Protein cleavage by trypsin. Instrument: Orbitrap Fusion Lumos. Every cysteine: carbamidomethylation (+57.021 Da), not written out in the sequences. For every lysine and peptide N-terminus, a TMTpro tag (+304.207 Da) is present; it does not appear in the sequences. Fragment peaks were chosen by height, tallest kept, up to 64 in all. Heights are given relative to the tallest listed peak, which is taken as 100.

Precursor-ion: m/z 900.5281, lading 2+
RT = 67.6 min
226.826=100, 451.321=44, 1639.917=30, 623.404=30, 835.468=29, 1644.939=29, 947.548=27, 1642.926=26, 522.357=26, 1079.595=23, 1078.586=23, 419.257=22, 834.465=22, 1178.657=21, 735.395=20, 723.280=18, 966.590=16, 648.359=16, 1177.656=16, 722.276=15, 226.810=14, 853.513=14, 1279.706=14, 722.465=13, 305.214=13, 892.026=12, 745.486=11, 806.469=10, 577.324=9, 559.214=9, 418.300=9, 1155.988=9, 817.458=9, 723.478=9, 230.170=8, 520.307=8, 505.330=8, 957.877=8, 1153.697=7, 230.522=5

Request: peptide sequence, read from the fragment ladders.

Precursor m/z = 900.5281, charge = 2+, neutral mass = 1799.042 Da.

In the y series, reading runs from the C-terminus and begins at water plus a proton (19.018):
y1 451.321: +432.303 = K(+304.21)
y2 522.357: +71.036 = A
y3 623.404: +101.047 = T
y4 722.465: +99.061 = V
y5 853.513: +131.048 = M
y6 966.590: +113.077 = L/I
Remaining mass between the last y ion and MH+: 833.46 = an unassigned stretch

b ladder, read from the N-terminal end, beginning with a proton (1.007):
b1 419.257: +418.250 = N with the terminal +304.21
b2 520.307: +101.050 = T
b3 577.324: +57.017 = G
b4 648.359: +71.035 = A
b5 735.395: +87.036 = S
b6 834.465: +99.070 = V
b7 947.548: +113.083 = L/I
b8 1078.586: +131.038 = M
b9 1177.656: +99.070 = V
Gap from the last b ion to MH+ - H2O: 604.38 = an unassigned stretch

Peptide matched to the spectrum: NTGASVLMVTAK, computed mass 1799.047 Da. Telling L from I takes more than these masses.

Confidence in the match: very strong, 99%
What each peak is: 451.321 is y1 | 522.357 is y2 | 623.404 is y3 | 722.465 is y4 | 853.513 is y5 | 966.590 is y6 | 419.257 is b1 | 520.307 is b2 | 577.324 is b3 | 648.359 is b4 | 735.395 is b5 | 834.465 is b6 | 947.548 is b7 | 1078.586 is b8 | 1177.656 is b9 | 505.330 is y2-NH3 | 806.469 is a6 | 892.026 is parent-NH3++ | 305.214 is whole tag | 1079.595 is b8 M+1 | 1178.657 is b9 M+1